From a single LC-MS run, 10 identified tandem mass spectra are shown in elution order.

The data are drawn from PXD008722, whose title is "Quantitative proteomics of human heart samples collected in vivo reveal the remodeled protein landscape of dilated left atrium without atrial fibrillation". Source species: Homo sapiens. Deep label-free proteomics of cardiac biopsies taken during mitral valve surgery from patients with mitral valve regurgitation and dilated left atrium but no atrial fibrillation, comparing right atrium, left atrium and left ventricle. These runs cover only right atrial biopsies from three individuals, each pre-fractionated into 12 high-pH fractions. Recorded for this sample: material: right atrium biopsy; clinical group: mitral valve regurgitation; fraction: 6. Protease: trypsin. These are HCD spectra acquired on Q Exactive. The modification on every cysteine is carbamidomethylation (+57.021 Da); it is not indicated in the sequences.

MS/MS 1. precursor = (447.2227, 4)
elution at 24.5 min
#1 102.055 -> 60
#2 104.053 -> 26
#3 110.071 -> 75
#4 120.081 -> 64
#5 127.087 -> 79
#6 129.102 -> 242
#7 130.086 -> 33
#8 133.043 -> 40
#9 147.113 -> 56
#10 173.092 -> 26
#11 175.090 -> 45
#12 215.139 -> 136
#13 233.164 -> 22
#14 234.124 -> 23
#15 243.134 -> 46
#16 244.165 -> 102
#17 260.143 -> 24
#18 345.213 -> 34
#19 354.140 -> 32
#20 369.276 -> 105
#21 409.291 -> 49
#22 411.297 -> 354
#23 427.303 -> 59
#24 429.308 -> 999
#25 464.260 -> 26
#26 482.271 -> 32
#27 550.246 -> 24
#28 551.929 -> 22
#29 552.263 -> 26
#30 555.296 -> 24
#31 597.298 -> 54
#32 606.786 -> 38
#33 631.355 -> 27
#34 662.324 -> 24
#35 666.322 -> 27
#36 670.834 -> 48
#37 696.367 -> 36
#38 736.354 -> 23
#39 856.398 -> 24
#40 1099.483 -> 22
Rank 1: LEAMKLNECVDHTPK with an M+1 precursor [secure, 99%]
Molecular formula: C75H125N21O25S2
Monoisotopic mass: 1783.8597 Da
Order not fixed by the main ion series: L1-E2, N7-E8
Annotation: 147.113 y1 | 244.165 y2 | 345.213 y3 | 482.271 y4 | 597.298 y5 | 696.367 y6 | 856.398 y7 | 1099.483 y9 | 550.246 y9++ | 606.786 y10++ | 670.834 y11++ | 736.354 y12++ | 243.134 b2 | 129.102 y1-H2O | 130.086 y1-NH3 | 464.260 y4-H2O | 662.324 y11-NH3++ | 555.296 b5-H2O | 215.139 a2 | 354.140 DHT internal | 102.055 E immonium | 104.053 M immonium | 110.071 H immonium | 133.043 C(cam) immonium

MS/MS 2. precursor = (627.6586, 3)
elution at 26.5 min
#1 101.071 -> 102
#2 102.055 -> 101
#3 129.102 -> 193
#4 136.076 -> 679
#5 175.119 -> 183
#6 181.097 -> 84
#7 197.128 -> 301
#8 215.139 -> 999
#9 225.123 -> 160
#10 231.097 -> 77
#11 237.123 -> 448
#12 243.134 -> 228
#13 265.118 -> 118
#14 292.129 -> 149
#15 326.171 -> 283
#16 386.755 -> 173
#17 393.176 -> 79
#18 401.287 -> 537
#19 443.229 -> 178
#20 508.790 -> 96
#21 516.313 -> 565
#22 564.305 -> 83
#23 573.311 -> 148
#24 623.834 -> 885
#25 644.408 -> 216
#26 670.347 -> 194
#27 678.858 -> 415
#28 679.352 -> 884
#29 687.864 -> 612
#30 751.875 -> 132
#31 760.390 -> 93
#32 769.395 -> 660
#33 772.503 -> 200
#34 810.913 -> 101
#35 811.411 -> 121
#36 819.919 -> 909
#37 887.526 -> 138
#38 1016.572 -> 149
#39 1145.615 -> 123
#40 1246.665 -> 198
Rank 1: ELTYQTEEDKKN(deam)LLR [secure, 99%]
Molecular formula: C81H133N21O30
Monoisotopic mass: 1879.9527 Da
Order not fixed by the main ion series: E1-L2
Annotation: 175.119 y1 | 401.287 y3 | 516.313 y4 | 644.408 y5 | 772.503 y6 | 386.755 y6++ | 887.526 y7 | 1016.572 y8 | 508.790 y8++ | 1145.615 y9 | 573.311 y9++ | 1246.665 y10 | 623.834 y10++ | 687.864 y11++ | 769.395 y12++ | 819.919 y13++ | 243.134 b2 | 564.305 y9-H2O++ | 678.858 y11-H2O++ | 679.352 y11-NH3++ | 760.390 y12-H2O++ | 810.913 y13-H2O++ | 811.411 y13-NH3++ | 225.123 b2-H2O | 326.171 b3-H2O | 102.055 a1 | 215.139 a2 | 231.097 TE internal | 237.123 TY-CO internal | 265.118 TY internal | 292.129 YQ internal | 393.176 TYQ internal | 101.071 Q immonium | 136.076 Y immonium

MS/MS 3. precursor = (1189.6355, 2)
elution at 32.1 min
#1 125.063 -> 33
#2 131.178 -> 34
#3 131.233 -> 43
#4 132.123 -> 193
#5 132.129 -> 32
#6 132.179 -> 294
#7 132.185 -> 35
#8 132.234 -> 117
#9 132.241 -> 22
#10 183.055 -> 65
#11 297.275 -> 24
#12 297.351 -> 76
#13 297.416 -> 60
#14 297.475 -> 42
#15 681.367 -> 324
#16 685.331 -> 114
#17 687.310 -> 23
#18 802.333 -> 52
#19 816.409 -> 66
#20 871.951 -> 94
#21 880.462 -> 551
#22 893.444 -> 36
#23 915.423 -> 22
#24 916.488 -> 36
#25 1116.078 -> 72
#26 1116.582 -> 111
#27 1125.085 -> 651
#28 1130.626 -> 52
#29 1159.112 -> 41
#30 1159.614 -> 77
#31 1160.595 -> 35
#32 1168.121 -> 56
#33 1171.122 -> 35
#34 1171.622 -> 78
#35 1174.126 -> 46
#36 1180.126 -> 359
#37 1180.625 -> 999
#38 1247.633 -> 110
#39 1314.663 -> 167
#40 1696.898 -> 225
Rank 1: LLIYDNNKRPSGIPDRFSGSK with an M+1 precursor [probable, 85%]
Molecular formula: C105H169N31O32
Monoisotopic mass: 2376.2550 Da
Order not fixed by the main ion series: L1-D5, N6-R9, P10-I13, P14-D15, R16-S20
Annotation: 681.367 y6 | 893.444 y8 | 1247.633 y12 | 880.462 y16++ | 1130.626 b9 | 1696.898 b15 | 1116.078 b20++ | 871.951 y16-NH3++ | 1180.126 prec-H2O++ | 1180.625 prec-NH3++ | 1116.582 b20++ M+1

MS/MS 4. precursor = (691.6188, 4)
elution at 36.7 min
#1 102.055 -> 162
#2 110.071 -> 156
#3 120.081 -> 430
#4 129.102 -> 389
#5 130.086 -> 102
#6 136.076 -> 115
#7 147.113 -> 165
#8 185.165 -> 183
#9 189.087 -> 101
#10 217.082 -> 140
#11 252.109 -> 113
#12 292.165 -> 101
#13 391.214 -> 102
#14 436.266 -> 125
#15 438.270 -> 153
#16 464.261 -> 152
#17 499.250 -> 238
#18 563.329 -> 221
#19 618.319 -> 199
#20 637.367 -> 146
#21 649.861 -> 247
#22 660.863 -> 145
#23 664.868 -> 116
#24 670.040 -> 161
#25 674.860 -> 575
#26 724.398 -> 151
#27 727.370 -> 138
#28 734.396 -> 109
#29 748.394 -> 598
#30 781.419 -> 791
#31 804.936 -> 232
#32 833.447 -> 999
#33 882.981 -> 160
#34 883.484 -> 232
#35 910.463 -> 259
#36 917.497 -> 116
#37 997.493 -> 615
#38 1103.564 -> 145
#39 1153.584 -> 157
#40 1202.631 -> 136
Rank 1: LVNHVSSMRPNIFLGVSEGSAQYKK with an M+2 precursor [secure, 99%]
Molecular formula: C122H197N35O36S
Monoisotopic mass: 2760.4381 Da
Order not fixed by the main ion series: L1-H4, S6-N11, A21-Q22, Y23-K24
Annotation: 147.113 y1 | 438.270 y3 | 637.367 y5 | 724.398 y6 | 781.419 y7 | 391.214 y7++ | 910.463 y8 | 997.493 y9 | 499.250 y9++ | 1153.584 y11 | 464.261 b4 | 563.329 b5 | 618.319 b11++ | 674.860 b12++ | 748.394 b13++ | 804.936 b14++ | 833.447 b15++ | 882.981 b16++ | 129.102 y1-H2O | 130.086 y1-NH3 | 917.497 b17-H2O++ | 185.165 a2 | 436.266 a4 | 189.087 SE-CO internal | 217.082 SE internal | 252.109 NH internal | 292.165 YK internal | 102.055 E immonium | 110.071 H immonium | 120.081 F immonium | 136.076 Y immonium | 883.484 b16++ M+1

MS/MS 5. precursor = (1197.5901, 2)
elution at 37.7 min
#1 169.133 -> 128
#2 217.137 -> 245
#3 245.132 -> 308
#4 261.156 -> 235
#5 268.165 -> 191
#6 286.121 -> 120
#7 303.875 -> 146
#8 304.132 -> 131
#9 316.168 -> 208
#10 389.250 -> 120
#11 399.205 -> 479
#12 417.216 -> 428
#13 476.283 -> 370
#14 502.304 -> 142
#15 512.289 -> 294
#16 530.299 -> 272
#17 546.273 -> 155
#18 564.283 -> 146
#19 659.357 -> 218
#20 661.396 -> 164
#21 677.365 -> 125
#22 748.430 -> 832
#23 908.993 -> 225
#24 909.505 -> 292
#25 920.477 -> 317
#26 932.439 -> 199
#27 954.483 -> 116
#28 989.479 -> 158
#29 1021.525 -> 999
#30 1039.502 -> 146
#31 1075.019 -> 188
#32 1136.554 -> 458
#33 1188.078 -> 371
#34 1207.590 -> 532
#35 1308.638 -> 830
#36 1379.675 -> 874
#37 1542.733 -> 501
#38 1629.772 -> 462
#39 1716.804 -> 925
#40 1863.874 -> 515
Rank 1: LMATLFSSYATADTGDSGKSKGGK with an M+1 precursor [secure, 99%]
Molecular formula: C102H165N27O37S
Monoisotopic mass: 2392.1580 Da
Order not fixed by the main ion series: L1-M2, G15-D16, G18-K19, G22-K24
Annotation: 261.156 y3 | 389.250 y4 | 476.283 y5 | 661.396 y7 | 748.430 y8 | 920.477 y10 | 1021.525 y11 | 1136.554 y12 | 1207.590 y13 | 1308.638 y14 | 1379.675 y15 | 1542.733 y16 | 1629.772 y17 | 1716.804 y18 | 1863.874 y19 | 932.439 y19++ | 1039.502 y21++ | 1075.019 y22++ | 245.132 b2 | 316.168 b3 | 417.216 b4 | 530.299 b5 | 677.365 b6 | 399.205 b4-H2O | 512.289 b5-H2O | 659.357 b6-H2O | 217.137 a2 | 502.304 a5 | 1188.078 prec-H2O++ | 286.121 MAT-H2O internal | 304.132 MAT internal

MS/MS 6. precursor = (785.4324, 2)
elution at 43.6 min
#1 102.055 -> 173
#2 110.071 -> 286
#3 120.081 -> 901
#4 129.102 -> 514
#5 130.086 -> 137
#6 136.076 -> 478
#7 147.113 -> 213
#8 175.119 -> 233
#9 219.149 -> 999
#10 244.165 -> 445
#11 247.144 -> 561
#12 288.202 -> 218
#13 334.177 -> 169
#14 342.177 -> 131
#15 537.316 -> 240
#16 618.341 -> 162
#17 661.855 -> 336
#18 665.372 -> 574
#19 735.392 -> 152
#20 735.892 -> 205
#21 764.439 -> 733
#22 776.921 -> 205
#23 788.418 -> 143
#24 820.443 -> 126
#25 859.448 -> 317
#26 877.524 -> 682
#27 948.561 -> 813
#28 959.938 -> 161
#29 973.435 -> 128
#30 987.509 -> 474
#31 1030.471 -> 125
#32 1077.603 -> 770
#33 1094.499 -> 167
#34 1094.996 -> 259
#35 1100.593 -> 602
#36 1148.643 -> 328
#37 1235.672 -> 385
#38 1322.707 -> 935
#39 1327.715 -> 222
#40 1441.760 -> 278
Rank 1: VFSSAEALVQSFRK with an M+1 precursor [probable, 90%]
Molecular formula: C71H113N19O21
Monoisotopic mass: 1567.8358 Da
Order not fixed by the main ion series: S11-R13
Annotation: 147.113 y1 | 537.316 y4 | 665.372 y5 | 764.439 y6 | 877.524 y7 | 948.561 y8 | 1077.603 y9 | 1148.643 y10 | 1235.672 y11 | 618.341 y11++ | 1322.707 y12 | 661.855 y12++ | 735.392 y13++ | 247.144 b2 | 334.177 b3 | 129.102 y1-H2O | 130.086 y1-NH3 | 219.149 a2 | 102.055 E immonium | 120.081 F immonium | 735.892 y13++ M+1

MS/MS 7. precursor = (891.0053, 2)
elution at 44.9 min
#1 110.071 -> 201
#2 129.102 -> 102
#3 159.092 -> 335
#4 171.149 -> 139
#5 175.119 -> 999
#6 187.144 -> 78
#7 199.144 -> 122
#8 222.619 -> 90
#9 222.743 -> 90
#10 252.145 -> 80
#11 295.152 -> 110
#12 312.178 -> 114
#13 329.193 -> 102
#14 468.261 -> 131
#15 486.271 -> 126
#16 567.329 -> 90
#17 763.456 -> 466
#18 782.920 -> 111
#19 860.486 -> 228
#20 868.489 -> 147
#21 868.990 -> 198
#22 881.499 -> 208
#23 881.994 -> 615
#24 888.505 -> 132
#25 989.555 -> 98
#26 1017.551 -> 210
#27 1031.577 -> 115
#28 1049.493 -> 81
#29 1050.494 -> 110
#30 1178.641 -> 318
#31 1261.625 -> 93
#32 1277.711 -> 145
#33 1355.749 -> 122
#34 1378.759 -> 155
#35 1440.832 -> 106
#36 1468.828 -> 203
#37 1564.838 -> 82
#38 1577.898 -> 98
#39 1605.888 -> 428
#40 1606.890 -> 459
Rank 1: VVWTVFREPIQLHR with an M+1 precursor [secure, 99%]
Molecular formula: C84H130N24O19
Monoisotopic mass: 1778.9944 Da
Order not fixed by the main ion series: W3-T4, V5-R7, P9-Q11
Annotation: 175.119 y1 | 312.178 y2 | 763.456 y6 | 199.144 b2 | 486.271 b4 | 888.505 b7 | 1017.551 b8 | 1355.749 b11 | 1468.828 b12 | 1605.888 b13 | 295.152 y2-NH3 | 1031.577 y8-NH3 | 1178.641 y9-NH3 | 1277.711 y10-NH3 | 1378.759 y11-NH3 | 1564.838 y12-NH3 | 782.920 y12-NH3++ | 468.261 b4-H2O | 567.329 b5-H2O | 171.149 a2 | 989.555 a8 | 1440.832 a12 | 1577.898 a13 | 881.499 prec-H2O++ | 881.994 prec-NH3++ | 110.071 H immonium | 159.092 W immonium | 1606.890 b13 M+1

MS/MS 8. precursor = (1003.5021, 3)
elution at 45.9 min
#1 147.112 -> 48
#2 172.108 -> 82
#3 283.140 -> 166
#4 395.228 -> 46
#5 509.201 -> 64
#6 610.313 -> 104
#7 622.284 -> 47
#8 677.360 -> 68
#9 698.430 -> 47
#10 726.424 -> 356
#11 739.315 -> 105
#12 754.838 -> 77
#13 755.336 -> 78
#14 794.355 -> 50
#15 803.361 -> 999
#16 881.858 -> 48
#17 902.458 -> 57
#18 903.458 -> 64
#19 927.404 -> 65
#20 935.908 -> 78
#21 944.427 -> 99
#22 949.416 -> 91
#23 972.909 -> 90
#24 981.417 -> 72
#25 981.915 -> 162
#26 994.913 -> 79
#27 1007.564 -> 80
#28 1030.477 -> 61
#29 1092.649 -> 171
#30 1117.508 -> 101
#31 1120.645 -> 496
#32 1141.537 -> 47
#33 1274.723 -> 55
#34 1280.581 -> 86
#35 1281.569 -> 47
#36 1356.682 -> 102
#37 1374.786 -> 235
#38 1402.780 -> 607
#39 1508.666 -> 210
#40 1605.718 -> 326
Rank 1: VRLQTQPPSLPGQPPMYSGTFDCFRK with an M+1 precursor [probable, 90%]
Molecular formula: C134H207N37O38S2
Monoisotopic mass: 3006.4844 Da
Order not fixed by the main ion series: V1-Q6, P7-S9, P11-G12, P15-M16, G19-D22, C23-R25
Annotation: 147.112 y1 | 610.313 y4 | 1030.477 y8 | 1117.508 y9 | 1280.581 y10 | 1508.666 y12 | 754.838 y12++ | 1605.718 y13 | 803.361 y13++ | 944.427 y16++ | 1141.537 y20++ | 726.424 b6 | 1007.564 b9 | 1120.645 b10 | 1274.723 b12 | 1402.780 b13 | 794.355 y13-H2O++ | 935.908 y16-NH3++ | 698.430 a6 | 1092.649 a10 | 1374.786 a13 | 283.140 PGQ internal | 395.228 PPSL internal | 755.336 y12++ M+1

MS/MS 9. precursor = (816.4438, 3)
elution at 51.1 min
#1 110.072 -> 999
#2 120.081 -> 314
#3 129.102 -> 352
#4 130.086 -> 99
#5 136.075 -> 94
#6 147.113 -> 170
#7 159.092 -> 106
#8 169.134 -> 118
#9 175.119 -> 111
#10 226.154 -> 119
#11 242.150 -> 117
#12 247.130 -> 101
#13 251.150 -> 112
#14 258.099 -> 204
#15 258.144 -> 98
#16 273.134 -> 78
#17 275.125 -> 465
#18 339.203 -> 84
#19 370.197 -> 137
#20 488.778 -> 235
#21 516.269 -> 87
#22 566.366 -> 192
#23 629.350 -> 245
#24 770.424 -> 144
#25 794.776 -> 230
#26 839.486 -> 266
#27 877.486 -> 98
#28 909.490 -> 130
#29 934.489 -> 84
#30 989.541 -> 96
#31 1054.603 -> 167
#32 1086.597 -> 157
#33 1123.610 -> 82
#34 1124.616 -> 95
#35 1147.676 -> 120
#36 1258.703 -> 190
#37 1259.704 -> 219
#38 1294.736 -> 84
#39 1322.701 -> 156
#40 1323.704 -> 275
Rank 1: HHLQIPIHFPKDFLSVM(ox)LEK with an M+2 precursor [probable, 85%]
Molecular formula: C115H177N29O28S
Monoisotopic mass: 2444.3039 Da
Order not fixed by the main ion series: L3-Q4, P6-I7, P10-E19
Annotation: 147.113 y1 | 1322.701 y11 | 275.125 b2 | 516.269 b4 | 629.350 b5 | 839.486 b7 | 488.778 b8++ | 1123.610 b9 | 129.102 y1-H2O | 130.086 y1-NH3 | 258.144 y2-H2O | 1258.703 y11-CH4SO | 370.197 b3-H2O | 247.130 a2 | 226.154 PK internal | 242.150 LQ internal | 251.150 HL internal | 339.203 QIP internal | 110.072 H immonium | 120.081 F immonium | 1124.616 b9 M+1 | 1259.704 y11-CH4SO M+1 | 1323.704 y11 M+1

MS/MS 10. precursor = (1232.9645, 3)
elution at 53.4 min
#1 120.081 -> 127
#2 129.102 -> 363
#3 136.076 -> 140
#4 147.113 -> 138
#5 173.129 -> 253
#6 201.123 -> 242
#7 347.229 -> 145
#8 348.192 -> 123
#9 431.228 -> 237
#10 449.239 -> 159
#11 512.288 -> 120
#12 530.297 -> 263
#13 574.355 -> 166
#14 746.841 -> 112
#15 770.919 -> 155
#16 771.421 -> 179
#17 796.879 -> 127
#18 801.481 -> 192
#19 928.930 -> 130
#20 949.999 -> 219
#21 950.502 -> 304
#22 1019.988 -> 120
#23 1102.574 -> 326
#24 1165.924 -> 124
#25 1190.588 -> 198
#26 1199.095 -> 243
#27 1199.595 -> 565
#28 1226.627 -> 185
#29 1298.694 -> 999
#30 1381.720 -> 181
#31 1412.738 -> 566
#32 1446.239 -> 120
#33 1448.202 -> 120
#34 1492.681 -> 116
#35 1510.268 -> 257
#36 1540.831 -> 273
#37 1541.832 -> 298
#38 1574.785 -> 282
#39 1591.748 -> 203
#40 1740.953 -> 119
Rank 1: SIFTVEGAEKEDEGVYTVTVKNPVGEDQVNLTVK with an M+2 precursor [probable, 90%]
Molecular formula: C162H260N40O58
Monoisotopic mass: 3693.8625 Da
Order not fixed by the main ion series: S1-I2, V5-G14, Y16-V18, T19-V20, P23-V24, G25-D27, Q28-V29, N30-L31, T32-V33
Annotation: 147.113 y1 | 347.229 y3 | 574.355 y5 | 801.481 y7 | 1102.574 y10 | 1298.694 y12 | 1412.738 y13 | 1540.831 y14 | 770.919 y14++ | 1740.953 y16 | 201.123 b2 | 348.192 b3 | 449.239 b4 | 1492.681 b14 | 746.841 b14++ | 1591.748 b15 | 1199.095 b22++ | 129.102 y1-H2O | 431.228 b4-H2O | 530.297 b5-H2O | 1190.588 b22-NH3++ | 173.129 a2 | 1226.627 prec-NH3+++ | 120.081 F immonium | 136.076 Y immonium | 771.421 y14++ M+1 | 1199.595 b22++ M+1 | 1541.832 y14 M+1